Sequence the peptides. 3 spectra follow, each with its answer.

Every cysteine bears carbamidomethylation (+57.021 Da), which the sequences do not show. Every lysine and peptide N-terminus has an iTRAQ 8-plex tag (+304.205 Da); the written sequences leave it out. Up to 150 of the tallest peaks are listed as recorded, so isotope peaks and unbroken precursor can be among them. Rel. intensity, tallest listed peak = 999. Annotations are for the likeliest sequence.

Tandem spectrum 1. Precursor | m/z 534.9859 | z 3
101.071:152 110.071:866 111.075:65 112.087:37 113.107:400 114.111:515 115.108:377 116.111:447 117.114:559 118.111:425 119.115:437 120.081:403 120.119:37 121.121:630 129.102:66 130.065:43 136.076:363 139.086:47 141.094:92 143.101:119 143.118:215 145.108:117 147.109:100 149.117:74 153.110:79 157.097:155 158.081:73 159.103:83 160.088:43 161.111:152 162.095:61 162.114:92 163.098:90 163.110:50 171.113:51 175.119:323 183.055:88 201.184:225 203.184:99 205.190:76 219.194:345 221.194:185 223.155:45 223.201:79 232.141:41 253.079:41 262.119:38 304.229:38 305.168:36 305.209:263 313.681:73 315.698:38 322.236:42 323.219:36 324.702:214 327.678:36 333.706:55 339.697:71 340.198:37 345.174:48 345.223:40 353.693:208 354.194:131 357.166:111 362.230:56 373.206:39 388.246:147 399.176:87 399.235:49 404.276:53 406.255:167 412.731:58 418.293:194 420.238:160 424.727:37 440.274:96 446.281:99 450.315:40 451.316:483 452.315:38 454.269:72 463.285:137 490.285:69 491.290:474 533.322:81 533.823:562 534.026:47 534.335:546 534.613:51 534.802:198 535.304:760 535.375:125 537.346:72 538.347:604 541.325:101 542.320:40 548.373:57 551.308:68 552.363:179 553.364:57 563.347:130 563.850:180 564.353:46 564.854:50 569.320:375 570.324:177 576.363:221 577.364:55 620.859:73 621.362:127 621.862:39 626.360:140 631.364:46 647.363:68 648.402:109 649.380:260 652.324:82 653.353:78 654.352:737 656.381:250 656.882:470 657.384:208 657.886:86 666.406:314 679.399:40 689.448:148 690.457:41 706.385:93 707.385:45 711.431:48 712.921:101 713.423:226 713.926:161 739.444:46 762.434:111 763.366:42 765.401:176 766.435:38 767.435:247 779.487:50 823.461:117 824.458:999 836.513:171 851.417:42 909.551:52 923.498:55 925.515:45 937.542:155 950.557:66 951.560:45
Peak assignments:
mz,ion
451.316,y1
538.347,y2
666.406,y3
333.706,y3++
779.487,y4
836.513,y5
491.290,b1
654.352,b2
767.435,b3
824.458,b4
937.542,b5
649.380,y3-NH3
324.702,y3-H2O++
626.360,a2
739.444,a3
909.551,a5
101.071,imm(Q)
136.076,imm(Y)
305.209,intact tag
113.107,reporter ion
114.111,reporter ion
115.108,reporter ion
116.111,reporter ion
117.114,reporter ion
118.111,reporter ion
119.115,reporter ion
120.119,reporter ion
121.121,reporter ion
452.315,y1 M+1
Best candidate: WYLGIQSK
Conf.: 99%
Alternatives: none in contention
Mods: only the fixed ones
Matched intensity: 40%
Species: Phaeodactylum tricornutum

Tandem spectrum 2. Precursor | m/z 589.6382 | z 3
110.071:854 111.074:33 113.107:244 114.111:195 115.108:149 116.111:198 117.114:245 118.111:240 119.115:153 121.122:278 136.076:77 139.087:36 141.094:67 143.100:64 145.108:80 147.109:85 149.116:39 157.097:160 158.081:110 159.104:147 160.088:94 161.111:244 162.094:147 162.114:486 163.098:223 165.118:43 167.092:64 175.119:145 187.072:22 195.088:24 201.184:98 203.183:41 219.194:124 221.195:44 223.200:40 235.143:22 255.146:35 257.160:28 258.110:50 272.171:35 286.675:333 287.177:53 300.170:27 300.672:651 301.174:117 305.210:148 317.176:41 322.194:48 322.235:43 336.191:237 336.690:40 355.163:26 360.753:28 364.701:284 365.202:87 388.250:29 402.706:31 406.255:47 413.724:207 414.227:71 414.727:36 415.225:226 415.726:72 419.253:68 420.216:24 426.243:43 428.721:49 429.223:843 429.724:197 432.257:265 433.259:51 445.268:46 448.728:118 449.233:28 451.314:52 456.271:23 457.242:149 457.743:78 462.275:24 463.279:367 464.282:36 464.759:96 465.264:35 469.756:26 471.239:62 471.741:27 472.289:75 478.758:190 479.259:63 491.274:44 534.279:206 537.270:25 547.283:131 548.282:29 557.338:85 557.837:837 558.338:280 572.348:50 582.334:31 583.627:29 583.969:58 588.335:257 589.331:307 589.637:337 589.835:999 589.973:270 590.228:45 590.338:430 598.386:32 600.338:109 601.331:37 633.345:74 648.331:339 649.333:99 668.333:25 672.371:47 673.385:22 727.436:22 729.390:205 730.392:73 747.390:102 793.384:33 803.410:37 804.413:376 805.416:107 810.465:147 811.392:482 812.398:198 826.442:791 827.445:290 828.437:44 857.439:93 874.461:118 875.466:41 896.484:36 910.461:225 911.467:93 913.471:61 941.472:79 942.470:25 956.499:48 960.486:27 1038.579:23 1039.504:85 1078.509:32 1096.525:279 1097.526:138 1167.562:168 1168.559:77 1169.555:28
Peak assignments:
mz,ion
175.119,y1
272.171,y2
472.289,y4
601.331,y5
672.371,y6
729.390,y7
826.442,y8
413.724,y8++
419.253,b1
534.279,b2
633.345,b3
747.390,b4
804.413,b5
941.472,b6
471.239,b6++
255.146,y2-NH3
1078.509,b8-NH3
913.471,a6
583.627,precursor-H2O+++
583.969,precursor-NH3+++
589.637,precursor+++
258.110,int GAE
355.163,int PGAE
110.071,imm(H)
305.210,intact tag
113.107,reporter ion
114.111,reporter ion
115.108,reporter ion
116.111,reporter ion
117.114,reporter ion
118.111,reporter ion
119.115,reporter ion
121.122,reporter ion
111.074,imm(H) M+1
414.227,y8++ M+1
414.727,y8++ M+2
471.741,b6++ M+1
589.973,precursor+++ M+1
730.392,y7 M+1
805.416,b5 M+1
827.445,y8 M+1
942.470,b6 M+1
Best candidate: NDVNGHPGAESLPR
Conf.: 99%
Alternatives: none in contention
Mods: only the fixed ones
Matched intensity: 32%
Species: Phaeodactylum tricornutum

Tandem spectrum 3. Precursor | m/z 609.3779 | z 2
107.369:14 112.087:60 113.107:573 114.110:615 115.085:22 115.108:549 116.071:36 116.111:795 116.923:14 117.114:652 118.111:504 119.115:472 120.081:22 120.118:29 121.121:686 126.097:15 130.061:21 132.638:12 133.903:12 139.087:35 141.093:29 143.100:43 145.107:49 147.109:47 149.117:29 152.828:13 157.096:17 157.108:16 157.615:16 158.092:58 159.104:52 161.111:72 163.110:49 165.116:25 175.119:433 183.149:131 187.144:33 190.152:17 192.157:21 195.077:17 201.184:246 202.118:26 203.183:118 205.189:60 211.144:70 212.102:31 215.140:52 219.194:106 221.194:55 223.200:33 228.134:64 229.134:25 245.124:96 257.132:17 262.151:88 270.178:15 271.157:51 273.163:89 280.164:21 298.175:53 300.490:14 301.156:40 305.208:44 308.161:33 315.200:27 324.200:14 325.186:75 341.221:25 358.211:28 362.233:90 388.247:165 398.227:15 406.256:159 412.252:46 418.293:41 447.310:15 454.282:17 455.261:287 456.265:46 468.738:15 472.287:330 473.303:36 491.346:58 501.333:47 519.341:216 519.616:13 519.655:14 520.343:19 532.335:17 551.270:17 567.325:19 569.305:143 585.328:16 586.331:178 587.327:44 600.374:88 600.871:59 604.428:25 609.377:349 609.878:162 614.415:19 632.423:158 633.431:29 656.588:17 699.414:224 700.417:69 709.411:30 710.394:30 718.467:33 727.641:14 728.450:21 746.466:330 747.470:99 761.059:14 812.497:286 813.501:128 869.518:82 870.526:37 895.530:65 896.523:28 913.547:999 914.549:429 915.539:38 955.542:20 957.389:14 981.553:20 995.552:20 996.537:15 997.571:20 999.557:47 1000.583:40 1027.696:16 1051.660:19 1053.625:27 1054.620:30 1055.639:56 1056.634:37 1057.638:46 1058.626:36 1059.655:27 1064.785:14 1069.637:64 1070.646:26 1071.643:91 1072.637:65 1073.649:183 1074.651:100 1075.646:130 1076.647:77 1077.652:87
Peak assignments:
mz,ion
175.119,y1
262.151,y2
472.287,y4
586.331,y5
699.414,y6
812.497,y7
406.256,b1
519.341,b2
632.423,b3
746.466,b4
157.108,y1-H2O
158.092,y1-NH3
245.124,y2-NH3
358.211,y3-NH3
454.282,y4-H2O
455.261,y4-NH3
228.134,y4-NH3++
569.305,y5-NH3
501.333,b2-H2O
614.415,b3-H2O
728.450,b4-H2O
491.346,a2
604.428,a3
600.374,precursor-H2O++
609.377,precursor++
183.149,int PL-CO
211.144,int PL
212.102,int NP
280.164,int PLS-H2O
298.175,int PLS
325.186,int LNP
112.087,imm(R-NH3)
113.107,reporter ion
114.110,reporter ion
115.108,reporter ion
116.111,reporter ion
117.114,reporter ion
118.111,reporter ion
119.115,reporter ion
120.118,reporter ion
121.121,reporter ion
456.265,y4-NH3 M+1
520.343,b2 M+1
600.871,precursor-H2O++ M+1
609.878,precursor++ M+1
633.431,b3 M+1
700.417,y6 M+1
747.470,b4 M+1
813.501,y7 M+1
Best candidate: TLLNPLSR
Conf.: 99%
Alternatives: none in contention
Mods: only the fixed ones
Matched intensity: 64%
Species: Phaeodactylum tricornutum

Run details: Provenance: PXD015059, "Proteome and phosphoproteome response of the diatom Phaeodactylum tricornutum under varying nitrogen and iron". Sample species: Phaeodactylum tricornutum. The peptides result from digestion with trypsin. Instrument | LTQ Orbitrap Velos.